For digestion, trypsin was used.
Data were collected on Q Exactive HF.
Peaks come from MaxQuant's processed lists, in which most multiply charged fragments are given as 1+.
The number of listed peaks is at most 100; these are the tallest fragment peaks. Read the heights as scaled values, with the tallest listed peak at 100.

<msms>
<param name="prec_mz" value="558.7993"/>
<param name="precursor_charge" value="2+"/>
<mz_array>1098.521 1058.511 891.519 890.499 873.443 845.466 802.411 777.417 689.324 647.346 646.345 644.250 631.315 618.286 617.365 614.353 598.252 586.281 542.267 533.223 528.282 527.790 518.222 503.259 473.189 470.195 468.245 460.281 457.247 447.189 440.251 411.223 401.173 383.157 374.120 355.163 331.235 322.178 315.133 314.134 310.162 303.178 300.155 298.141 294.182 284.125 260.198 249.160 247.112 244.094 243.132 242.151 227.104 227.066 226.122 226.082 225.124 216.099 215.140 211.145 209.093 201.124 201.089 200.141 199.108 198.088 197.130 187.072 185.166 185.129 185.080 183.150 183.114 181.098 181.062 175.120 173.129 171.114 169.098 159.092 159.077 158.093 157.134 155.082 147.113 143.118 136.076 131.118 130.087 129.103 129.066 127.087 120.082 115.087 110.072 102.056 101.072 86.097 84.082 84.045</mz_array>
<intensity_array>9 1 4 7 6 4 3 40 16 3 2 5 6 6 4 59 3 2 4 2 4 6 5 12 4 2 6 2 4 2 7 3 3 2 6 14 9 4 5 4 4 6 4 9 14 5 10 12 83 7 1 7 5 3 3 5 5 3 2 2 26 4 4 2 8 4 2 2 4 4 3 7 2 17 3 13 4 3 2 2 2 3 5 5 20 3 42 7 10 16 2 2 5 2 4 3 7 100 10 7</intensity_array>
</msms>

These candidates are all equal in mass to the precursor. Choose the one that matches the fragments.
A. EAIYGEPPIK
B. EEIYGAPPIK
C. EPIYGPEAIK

The answer is C, EPIYGPEAIK. Matched b and y ion counts: 3 for A, 2 for B and 9 for C.

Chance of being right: 99%
Fragment assignments: 84.045: imm. E-H2O, 84.082: imm. K-NH3, 86.097: imm. L/I, 102.056: a1, 127.087: internal-GP-CO, 129.103: y1-H2O, 130.087: y1-NH3, 136.076: imm. Y, 147.113: y1, 155.082: internal-GP, 157.134: internal-AI-CO, 183.150: internal-PI-CO, 185.129: internal-AI, 199.108: a2, 201.089: internal-EA, 209.093: b2-H2O, 211.145: internal-PI, 227.104: b2, 260.198: y2, 284.125: internal-GPE, 298.141: internal-PEA, 322.178: b3-H2O, 331.235: y3, 355.163: internal-GPEA, 411.223: internal-PEAI, 447.189: internal-YGPE, 460.281: y4, 503.259: b4, 528.282: internal-PIYGP, 542.267: b5-H2O, 614.353: y6, 777.417: y7, 890.499: y8